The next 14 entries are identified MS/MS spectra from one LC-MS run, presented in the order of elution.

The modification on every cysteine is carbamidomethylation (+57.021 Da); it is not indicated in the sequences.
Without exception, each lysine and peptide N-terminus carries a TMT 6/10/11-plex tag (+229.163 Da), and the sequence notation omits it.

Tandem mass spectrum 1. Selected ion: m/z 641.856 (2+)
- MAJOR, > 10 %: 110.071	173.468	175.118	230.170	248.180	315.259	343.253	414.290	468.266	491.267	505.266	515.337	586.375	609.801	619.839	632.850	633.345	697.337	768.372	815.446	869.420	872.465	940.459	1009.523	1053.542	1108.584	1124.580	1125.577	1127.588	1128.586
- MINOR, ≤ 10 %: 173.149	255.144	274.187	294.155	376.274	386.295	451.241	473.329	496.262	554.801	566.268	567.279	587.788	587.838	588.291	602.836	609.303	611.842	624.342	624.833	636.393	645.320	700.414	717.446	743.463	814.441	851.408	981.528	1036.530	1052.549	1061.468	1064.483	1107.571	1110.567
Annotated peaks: 175.12 = y1 +R; 274.19 = y2 +V; 468.27 = y4 +GH; 697.34 = y7 +GGD; 768.37 = y8 +A; 869.42 = y9 +T; 940.46 = y10 +A; 343.25 = b1 +L; 414.29 = b2 +A; 515.34 = b3 +T; 586.38 = b4 +A; 700.41 = b6 +GG; 815.45 = b7 +D; 872.47 = b8 +G; 1009.52 = b9 +H; 505.27 = b9++; 1108.58 = b10 +V; 554.80 = b10++; 451.24 = y4-NH3; 566.27 = y5-NH3; 851.41 = y9-H2O; 496.26 = b9-H2O++; 315.26 = a1; 386.30 = a2; 981.53 = a9; 632.85 = parent-H2O++; 633.35 = parent-NH3++; 294.16 = int. GHV; 110.07 = H immonium; 230.17 = whole tag
Match: LATAGGDGHVR, probability 0.99
Molecular formula: C51[13C]4H92N17[15N]O17
From protein: Protein HIR (CTHT_0040880, G0SA37)

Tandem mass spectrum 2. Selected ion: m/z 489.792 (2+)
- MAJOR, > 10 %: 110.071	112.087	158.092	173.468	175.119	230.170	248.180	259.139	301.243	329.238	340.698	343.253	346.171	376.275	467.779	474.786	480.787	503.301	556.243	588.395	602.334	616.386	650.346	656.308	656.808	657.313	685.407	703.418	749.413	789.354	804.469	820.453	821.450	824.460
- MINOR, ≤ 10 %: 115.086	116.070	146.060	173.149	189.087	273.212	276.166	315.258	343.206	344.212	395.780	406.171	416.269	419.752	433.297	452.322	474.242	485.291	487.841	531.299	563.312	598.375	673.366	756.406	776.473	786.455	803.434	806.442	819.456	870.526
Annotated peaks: 175.12 = y1 +R; 276.17 = y2 +T; 563.31 = y5 +SIS; 650.35 = y6 +S; 329.24 = b1 +V; 416.27 = b2 +S; 503.30 = b3 +S; 616.39 = b4 +I; 703.42 = b5 +S; 804.47 = b6 +T; 158.09 = y1-NH3; 259.14 = y2-NH3; 346.17 = y3-NH3; 485.29 = b3-H2O; 598.38 = b4-H2O; 685.41 = b5-H2O; 786.46 = b6-H2O; 301.24 = a1; 776.47 = a6; 480.79 = parent-H2O++; 112.09 = R-NH3 immonium; 230.17 = whole tag
Match: VSSISTR, probability 0.99
Molecular formula: C38[13C]4H76N11[15N]O14
From protein: Uncharacterized protein (CTHT_0016300, G0S281)

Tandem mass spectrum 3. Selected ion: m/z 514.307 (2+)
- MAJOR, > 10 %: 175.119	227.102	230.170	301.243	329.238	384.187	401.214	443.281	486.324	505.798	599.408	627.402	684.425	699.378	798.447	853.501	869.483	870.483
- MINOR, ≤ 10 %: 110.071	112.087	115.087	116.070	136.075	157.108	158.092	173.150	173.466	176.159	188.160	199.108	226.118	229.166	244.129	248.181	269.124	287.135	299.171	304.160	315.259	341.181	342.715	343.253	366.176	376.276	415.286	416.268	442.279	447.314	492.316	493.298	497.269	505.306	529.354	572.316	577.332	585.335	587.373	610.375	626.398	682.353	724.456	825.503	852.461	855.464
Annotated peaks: 175.12 = y1 +R; 304.16 = y2 +E; 401.21 = y3 +P; 585.34 = y5 +AL; 699.38 = y6 +N; 329.24 = b1 +V; 443.28 = b2 +N; 627.40 = b4 +AL; 724.46 = b5 +P; 853.50 = b6 +E; 157.11 = y1-H2O; 158.09 = y1-NH3; 287.14 = y2-NH3; 384.19 = y3-NH3; 497.27 = y4-NH3; 682.35 = y6-NH3; 610.38 = b4-NH3; 301.24 = a1; 415.29 = a2; 486.32 = a3; 599.41 = a4; 825.50 = a6; 505.31 = parent-H2O++; 505.80 = parent-NH3++; 199.11 = int. PE-CO; 227.10 = int. PE; 299.17 = int. NAL; 112.09 = R-NH3 immonium; 230.17 = whole tag
Match: VNALPER, probability 0.98
Molecular formula: C42[13C]4H79N12[15N]O13
From protein: Peptidase M20 dimerisation domain-containing protein (CTHT_0031810, G0S4V5)

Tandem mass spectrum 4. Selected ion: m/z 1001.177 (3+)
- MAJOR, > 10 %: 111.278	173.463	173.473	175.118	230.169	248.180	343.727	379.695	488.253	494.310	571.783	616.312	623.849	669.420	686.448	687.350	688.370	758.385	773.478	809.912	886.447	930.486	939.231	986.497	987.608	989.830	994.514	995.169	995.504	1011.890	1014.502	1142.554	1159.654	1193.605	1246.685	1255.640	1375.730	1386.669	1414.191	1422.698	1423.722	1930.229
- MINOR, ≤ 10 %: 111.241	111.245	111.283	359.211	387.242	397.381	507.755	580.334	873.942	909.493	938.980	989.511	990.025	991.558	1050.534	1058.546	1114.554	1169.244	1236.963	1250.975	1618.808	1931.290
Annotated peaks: 175.12 = y1 +R; 686.45 = y4 +PGK; 343.73 = y4++; 773.48 = y5 +S; 387.24 = y5++; 987.61 = y7 +TL; 494.31 = y7++; 1159.65 = y9 +GD; 580.33 = y9++; 1246.69 = y10 +S; 623.85 = y10++; 1375.73 = y11 +E; 688.37 = y11++; 1618.81 = y13 +NE; 809.91 = y13++; 873.94 = y14++ +Q; 930.49 = y15++ +L; 994.51 = y16++ +Q; 1058.55 = y17++ +Q; 1193.61 = y20++ +AAQ; 359.21 = b1 +E; 488.25 = b2 +E; 616.31 = b3 +Q; 687.35 = b4 +A; 758.39 = b5 +A; 886.45 = b6 +Q; 1014.50 = b7 +Q; 1142.55 = b8 +Q; 1255.64 = b9 +L; 1414.19 = b22++; 669.42 = y4-NH3; 995.17 = parent-H2O+++; 995.50 = parent-NH3+++; 230.17 = whole tag
Match: EEQAAQQQLQNEESGDTLSPGKR, probability 0.99
Molecular formula: C118[13C]8H207N35[15N]2O47
From protein: Protein YOP1 (CTHT_0044680, G0S961)

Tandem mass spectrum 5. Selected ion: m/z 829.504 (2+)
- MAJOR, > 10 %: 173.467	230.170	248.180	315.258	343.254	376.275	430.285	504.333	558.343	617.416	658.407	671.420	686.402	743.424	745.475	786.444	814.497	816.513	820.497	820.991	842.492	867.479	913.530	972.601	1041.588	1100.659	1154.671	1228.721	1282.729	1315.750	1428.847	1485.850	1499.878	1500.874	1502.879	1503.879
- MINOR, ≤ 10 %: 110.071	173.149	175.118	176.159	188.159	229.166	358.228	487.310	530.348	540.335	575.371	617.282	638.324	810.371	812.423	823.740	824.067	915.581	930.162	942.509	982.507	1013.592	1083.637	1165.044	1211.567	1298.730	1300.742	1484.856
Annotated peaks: 376.28 = y1 +K; 504.33 = y2 +Q; 617.42 = y3 +L; 745.48 = y4 +Q; 816.51 = y5 +A; 915.58 = y6 +V; 972.60 = y7 +G; 1100.66 = y8 +Q; 1228.72 = y9 +Q; 1315.75 = y10 +S; 343.25 = b1 +L; 430.29 = b2 +S; 558.34 = b3 +Q; 686.40 = b4 +Q; 743.42 = b5 +G; 842.49 = b6 +V; 913.53 = b7 +A; 1041.59 = b8 +Q; 1154.67 = b9 +L; 1282.73 = b10 +Q; 487.31 = y2-NH3; 1083.64 = y8-NH3; 1298.73 = y10-NH3; 540.34 = b3-H2O; 315.26 = a1; 530.35 = a3; 658.41 = a4; 814.50 = a6; 1013.59 = a8; 820.50 = parent-H2O++; 820.99 = parent-NH3++; 230.17 = whole tag
Match: LSQQGVAQLQK, probability 0.99
Molecular formula: C67[13C]8H130N18[15N]2O21
From protein: Exocyst complex component SEC5 (CTHT_0033650, G0S5U5)

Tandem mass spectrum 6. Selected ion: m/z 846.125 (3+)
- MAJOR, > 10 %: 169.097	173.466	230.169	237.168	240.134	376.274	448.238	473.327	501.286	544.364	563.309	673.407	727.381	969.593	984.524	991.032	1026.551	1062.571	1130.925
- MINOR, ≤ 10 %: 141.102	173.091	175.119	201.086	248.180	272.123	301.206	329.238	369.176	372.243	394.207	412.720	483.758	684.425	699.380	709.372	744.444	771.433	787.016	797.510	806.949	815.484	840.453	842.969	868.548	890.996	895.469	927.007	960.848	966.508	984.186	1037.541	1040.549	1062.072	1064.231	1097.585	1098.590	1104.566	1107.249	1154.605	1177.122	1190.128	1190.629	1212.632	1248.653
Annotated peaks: 175.12 = y1 +R; 563.31 = y10++; 1040.55 = y19++; 1104.57 = y20++ +Q; 329.24 = b1 +V; 684.43 = b4 +QQV; 797.51 = b5 +L; 868.55 = b6 +A; 969.59 = b7 +T; 840.45 = parent-NH3+++; 230.17 = whole tag
Match: VQQVLATPETDNEQAPAALRR, probability 0.90
Molecular formula: C105[13C]4H183N32[15N]O36
From protein: Glutathione synthetase (CTHT_0023990, G0S540)

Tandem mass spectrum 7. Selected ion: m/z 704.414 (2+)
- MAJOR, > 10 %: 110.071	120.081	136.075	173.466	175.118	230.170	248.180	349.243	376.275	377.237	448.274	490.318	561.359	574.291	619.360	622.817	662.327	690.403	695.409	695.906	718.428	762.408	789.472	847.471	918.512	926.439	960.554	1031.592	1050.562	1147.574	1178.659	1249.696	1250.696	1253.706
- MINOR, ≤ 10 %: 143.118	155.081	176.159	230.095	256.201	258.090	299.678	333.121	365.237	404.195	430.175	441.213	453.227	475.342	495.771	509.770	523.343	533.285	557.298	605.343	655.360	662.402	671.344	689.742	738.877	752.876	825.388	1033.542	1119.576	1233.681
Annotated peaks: 376.28 = y1 +K; 490.32 = y2 +N; 619.36 = y3 +E; 718.43 = y4 +V; 847.47 = y5 +E; 960.55 = y6 +L; 1031.59 = y7 +A; 377.24 = b1 +F; 448.27 = b2 +A; 561.36 = b3 +L; 690.40 = b4 +E; 789.47 = b5 +V; 918.51 = b6 +E; 349.24 = a1; 662.40 = a4; 695.41 = parent-H2O++; 695.91 = parent-NH3++; 120.08 = F immonium; 230.17 = whole tag
Match: FALEVENK, probability 0.99
Molecular formula: C59[13C]8H108N12[15N]2O18
From protein: tRNA-dihydrouridine synthase-like protein (CTHT_0053870, G0SBK2)

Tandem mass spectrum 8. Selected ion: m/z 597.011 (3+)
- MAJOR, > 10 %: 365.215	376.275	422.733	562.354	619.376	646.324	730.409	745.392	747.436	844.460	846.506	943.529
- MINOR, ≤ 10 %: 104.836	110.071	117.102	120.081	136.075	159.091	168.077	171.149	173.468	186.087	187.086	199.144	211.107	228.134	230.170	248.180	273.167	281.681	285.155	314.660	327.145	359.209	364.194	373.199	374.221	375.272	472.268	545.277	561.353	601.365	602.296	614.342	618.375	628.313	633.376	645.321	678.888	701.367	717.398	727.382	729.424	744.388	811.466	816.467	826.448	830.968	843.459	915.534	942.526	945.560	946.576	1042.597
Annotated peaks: 376.28 = y1 +K; 562.35 = y2 +W; 281.68 = y2++; 619.38 = y3 +G; 747.44 = y4 +Q; 374.22 = y4++; 846.51 = y5 +V; 359.21 = b1 +E; 545.28 = b3 +GE; 646.32 = b4 +T; 745.39 = b5 +V; 844.46 = b6 +V; 943.53 = b7 +V; 1042.60 = b8 +V; 273.17 = y2-NH3++; 601.37 = y3-H2O; 729.42 = y4-H2O; 730.41 = y4-NH3; 678.89 = y10-NH3++; 628.31 = b4-H2O; 727.38 = b5-H2O; 826.45 = b6-H2O; 717.40 = a5; 816.47 = a6; 915.53 = a7; 171.15 = int. VV-CO; 186.09 = int. QG; 199.14 = int. VV; 228.13 = int. VQ; 285.16 = int. VQG; 159.09 = W immonium; 230.17 = whole tag
Match: EGETVVVVQGWK, probability 0.99
Molecular formula: C76[13C]8H135N17[15N]2O23
From protein: Pyruvate kinase (CTHT_0017880, G0S2N6)

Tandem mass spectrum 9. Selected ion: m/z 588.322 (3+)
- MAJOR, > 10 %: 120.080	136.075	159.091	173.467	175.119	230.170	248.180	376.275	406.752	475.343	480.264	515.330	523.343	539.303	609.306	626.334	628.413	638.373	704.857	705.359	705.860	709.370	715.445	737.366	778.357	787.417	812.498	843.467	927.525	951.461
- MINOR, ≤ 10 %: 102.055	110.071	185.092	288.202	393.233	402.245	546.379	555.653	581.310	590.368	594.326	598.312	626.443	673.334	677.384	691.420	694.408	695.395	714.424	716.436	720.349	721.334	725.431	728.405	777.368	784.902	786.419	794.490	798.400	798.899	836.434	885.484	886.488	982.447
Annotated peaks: 175.12 = y1 +R; 288.20 = y2 +L; 402.25 = y3 +N; 515.33 = y4 +L; 628.41 = y5 +L; 715.45 = y6 +S; 812.50 = y7 +P; 406.75 = y7++; 927.53 = y8 +D; 393.23 = b1 +Y; 480.26 = b2 +S; 609.31 = b3 +E; 737.37 = b4 +Q; 836.43 = b5 +V; 951.46 = b6 +D; 794.49 = y7-H2O; 581.31 = a3; 709.37 = a4; 185.09 = int. PS; 102.06 = E immonium; 136.08 = Y immonium; 230.17 = whole tag
Match: YSEQVDPSLLNLR, probability 0.99
Molecular formula: C75[13C]4H128N19[15N]O25
From protein: Bud site selection protein (CTHT_0035890, G0S724)

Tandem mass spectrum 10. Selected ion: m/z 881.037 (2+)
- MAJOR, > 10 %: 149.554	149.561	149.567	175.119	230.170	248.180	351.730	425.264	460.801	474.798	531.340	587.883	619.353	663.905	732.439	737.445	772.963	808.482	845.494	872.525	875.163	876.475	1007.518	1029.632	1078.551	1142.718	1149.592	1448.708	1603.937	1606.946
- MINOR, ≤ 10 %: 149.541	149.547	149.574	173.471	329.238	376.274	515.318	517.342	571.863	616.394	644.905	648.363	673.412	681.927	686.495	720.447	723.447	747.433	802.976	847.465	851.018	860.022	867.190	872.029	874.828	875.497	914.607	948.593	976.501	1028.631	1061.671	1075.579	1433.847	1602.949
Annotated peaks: 175.12 = y1 +R; 619.35 = y5; 732.44 = y6 +I; 847.47 = y7 +D; 976.50 = y8 +E; 1075.58 = y9 +V; 329.24 = b1 +V; 686.50 = b2 +K; 914.61 = b4 +VE; 1029.63 = b5 +D; 515.32 = b5++; 1142.72 = b6 +I; 571.86 = b6++; 663.91 = b8++ +PS; 720.45 = b9++ +L; 872.03 = parent-H2O++; 872.53 = parent-NH3++; 230.17 = whole tag
Match: VKVEDIPSLFR, probability 0.99
Molecular formula: C76[13C]8H139N17[15N]2O21
From protein: Glycerol-3-phosphate dehydrogenase [NAD(+)] (CTHT_0056030, G0SC59)

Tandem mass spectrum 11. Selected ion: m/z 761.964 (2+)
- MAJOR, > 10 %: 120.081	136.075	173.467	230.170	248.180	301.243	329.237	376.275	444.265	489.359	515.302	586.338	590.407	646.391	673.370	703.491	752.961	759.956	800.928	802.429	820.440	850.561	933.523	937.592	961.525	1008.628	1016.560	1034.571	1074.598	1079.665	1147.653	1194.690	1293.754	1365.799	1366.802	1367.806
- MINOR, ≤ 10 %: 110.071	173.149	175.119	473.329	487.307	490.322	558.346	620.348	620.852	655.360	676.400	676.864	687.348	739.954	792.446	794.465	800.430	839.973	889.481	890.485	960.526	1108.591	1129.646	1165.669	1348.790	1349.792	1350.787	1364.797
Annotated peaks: 376.28 = y1 +K; 489.36 = y2 +L; 590.41 = y3 +T; 703.49 = y4 +L; 850.56 = y5 +F; 937.59 = y6 +S; 1008.63 = y7 +A; 1079.67 = y8 +A; 1194.69 = y9 +D; 329.24 = b1 +V; 444.27 = b2 +D; 515.30 = b3 +A; 586.34 = b4 +A; 673.37 = b5 +S; 820.44 = b6 +F; 933.52 = b7 +L; 1034.57 = b8 +T; 1147.65 = b9 +L; 655.36 = b5-H2O; 802.43 = b6-H2O; 1016.56 = b8-H2O; 1129.65 = b9-H2O; 301.24 = a1; 487.31 = a3; 558.35 = a4; 792.45 = a6; 752.96 = parent-H2O++; 120.08 = F immonium; 230.17 = whole tag
Match: VDAASFLTLK, probability 0.99
Molecular formula: C65[13C]8H121N13[15N]2O19
From protein: J domain-containing protein (CTHT_0060520, G0SF21)

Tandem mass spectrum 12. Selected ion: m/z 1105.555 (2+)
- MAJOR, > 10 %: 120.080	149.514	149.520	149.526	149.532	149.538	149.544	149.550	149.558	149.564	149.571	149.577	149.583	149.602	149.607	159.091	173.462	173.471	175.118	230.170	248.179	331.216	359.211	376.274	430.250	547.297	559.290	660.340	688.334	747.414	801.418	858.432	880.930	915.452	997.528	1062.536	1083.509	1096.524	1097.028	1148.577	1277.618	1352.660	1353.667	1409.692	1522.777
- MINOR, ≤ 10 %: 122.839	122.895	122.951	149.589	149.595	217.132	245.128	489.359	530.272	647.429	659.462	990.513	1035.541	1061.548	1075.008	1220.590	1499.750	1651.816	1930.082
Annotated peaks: 175.12 = y1 +R; 547.30 = y5; 747.41 = y7 +TV; 990.51 = y9 +GW; 1061.55 = y10 +A; 1148.58 = y11 +S; 1352.66 = y13 +GF; 1409.69 = y14 +G; 1522.78 = y15 +I; 1651.82 = y16 +E; 359.21 = b1 +E; 430.25 = b2 +A; 559.29 = b3 +E; 688.33 = b4 +E; 801.42 = b5 +I; 858.43 = b6 +G; 915.45 = b7 +G; 1062.54 = b8 +F; 1220.59 = b10 +SA; 1277.62 = b11 +G; 530.27 = y5-NH3; 331.22 = a1; 660.34 = a4; 120.08 = F immonium; 159.09 = W immonium; 230.17 = whole tag; 1353.67 = y13 isotope
Match: EAEEIGGFSAGWTVPFAGR, probability 0.99
Molecular formula: C98[13C]4H149N24[15N]O30
From protein: 3-phytase (CTHT_0038500, G0S8L4)

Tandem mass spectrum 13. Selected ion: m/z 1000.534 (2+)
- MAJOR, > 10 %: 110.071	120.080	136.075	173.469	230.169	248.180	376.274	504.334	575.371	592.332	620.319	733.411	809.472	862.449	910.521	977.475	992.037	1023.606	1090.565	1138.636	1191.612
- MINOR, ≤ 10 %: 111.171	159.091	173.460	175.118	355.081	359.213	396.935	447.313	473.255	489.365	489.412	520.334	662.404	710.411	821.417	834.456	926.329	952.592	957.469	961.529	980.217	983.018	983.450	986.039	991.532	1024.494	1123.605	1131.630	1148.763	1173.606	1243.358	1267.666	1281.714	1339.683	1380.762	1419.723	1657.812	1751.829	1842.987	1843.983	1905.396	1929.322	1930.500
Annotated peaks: 376.27 = y1 +K; 447.31 = y2 +A; 504.33 = y3 +G; 575.37 = y4 +A; 662.40 = y5 +S; 809.47 = y6 +F; 910.52 = y7 +T; 1023.61 = y8 +L; 1138.64 = y9 +D; 1267.67 = y10 +E; 1380.76 = y11 +L; 359.21 = b1 +E; 473.26 = b2 +N; 620.32 = b3 +F; 733.41 = b4 +L; 862.45 = b5 +E; 977.48 = b6 +D; 1090.57 = b7 +L; 1191.61 = b8 +T; 1173.61 = b8-H2O; 592.33 = a3; 834.46 = a5; 991.53 = parent-H2O++; 992.04 = parent-NH3++; 120.08 = F immonium; 230.17 = whole tag
Match: ENFLEDLTFSAGAK, probability 0.90
Molecular formula: C85[13C]8H144N18[15N]2O28
From protein: DENN domain-containing protein (CTHT_0008730, G0S048)

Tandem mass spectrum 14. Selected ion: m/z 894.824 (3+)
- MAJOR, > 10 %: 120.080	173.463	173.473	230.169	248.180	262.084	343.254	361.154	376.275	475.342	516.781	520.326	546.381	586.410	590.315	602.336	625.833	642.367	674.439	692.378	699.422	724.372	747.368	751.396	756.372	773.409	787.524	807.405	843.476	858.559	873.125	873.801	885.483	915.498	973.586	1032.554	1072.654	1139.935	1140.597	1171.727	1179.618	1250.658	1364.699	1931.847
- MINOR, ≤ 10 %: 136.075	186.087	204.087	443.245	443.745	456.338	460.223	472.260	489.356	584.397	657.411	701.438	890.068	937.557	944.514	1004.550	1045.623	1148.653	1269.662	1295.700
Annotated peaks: 376.28 = y1 +K; 475.34 = y2 +V; 546.38 = y3 +A; 674.44 = y4 +Q; 787.52 = y5 +I; 858.56 = y6 +A; 973.59 = y7 +D; 1072.65 = y8 +V; 1171.73 = y9 +V; 343.25 = b1 +I; 456.34 = b2 +I; 584.40 = b4 +GA; 699.42 = b5 +D; 885.48 = b7 +AD; 1032.55 = b8 +F; 1179.62 = b9 +F; 1250.66 = b10 +A; 1364.70 = b11 +N; 657.41 = y4-NH3; 186.09 = int. AN; 262.08 = int. NM(ox); 361.15 = int. NM(ox)V; 460.22 = int. NM(ox)VV; 120.08 = F immonium; 230.17 = whole tag
Match: IIGADADFFANM(ox)VVDAIQAVK, probability 0.99
Molecular formula: C116[13C]8H198N26[15N]2O35S
From protein: T-complex protein 1 subunit alpha (CTHT_0036130, G0S7A2)

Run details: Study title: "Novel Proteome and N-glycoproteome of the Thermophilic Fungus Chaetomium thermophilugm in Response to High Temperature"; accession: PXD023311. Sample organism: Thermochaetoides thermophila. The proteins were cleaved with trypsin. Measured on Q Exactive Plus (HCD).